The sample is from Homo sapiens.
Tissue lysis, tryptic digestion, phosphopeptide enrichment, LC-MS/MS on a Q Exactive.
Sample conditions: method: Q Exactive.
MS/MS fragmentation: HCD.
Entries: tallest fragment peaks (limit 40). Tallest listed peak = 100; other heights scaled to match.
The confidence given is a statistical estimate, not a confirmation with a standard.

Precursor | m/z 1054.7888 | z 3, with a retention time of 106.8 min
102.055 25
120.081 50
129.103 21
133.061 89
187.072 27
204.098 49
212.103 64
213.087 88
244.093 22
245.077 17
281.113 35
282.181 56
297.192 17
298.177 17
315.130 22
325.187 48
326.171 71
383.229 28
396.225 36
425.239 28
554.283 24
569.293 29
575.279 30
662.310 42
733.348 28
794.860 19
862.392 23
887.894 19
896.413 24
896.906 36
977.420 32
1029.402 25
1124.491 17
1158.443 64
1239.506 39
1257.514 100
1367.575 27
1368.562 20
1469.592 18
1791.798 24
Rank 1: (carb)-APLATGEDDDDEVPDLVENFDEASKNEAN
Reliability: near certain, 99%
PTMs: carbamylation on the N-terminus; Molecular formula: C130H196N34O58; Mass error: +0.4 ppm; Matched intensity: 73%; Backbone bonds with an ion: 13 of 28; Protein's organism: Homo sapiens; Order taken from the database: A1-P2, T5-V13, P14-V17, E18-N19, K25-E27
Annotation:
ion	m/z
y1 +N	133.061
y2 +A	204.098
y5 +KNE	575.279
y6 +S	662.310
y7 +A	733.348
y8 +E	862.392
y9 +D	977.420
y10 +F	1124.491
y12 +EN	1367.575
y16	1791.798
y16^2+	896.413
b2 +(carb)-AP	212.103
b3 +L	325.187
b4 +A	396.225
y2-NH3	187.072
y3-H2O	315.130
y16-NH3^2+	887.894
a3	297.192
int(PD)	213.087
int(EN)	244.093
int(ED)	245.077
int(PLA)	282.181
int(EVP)	326.171
int(PLAT)	383.229
int(VPDL)	425.239
int(PDLVE)	554.283
int(PLATGE)	569.293
E immonium	102.055
F immonium	120.081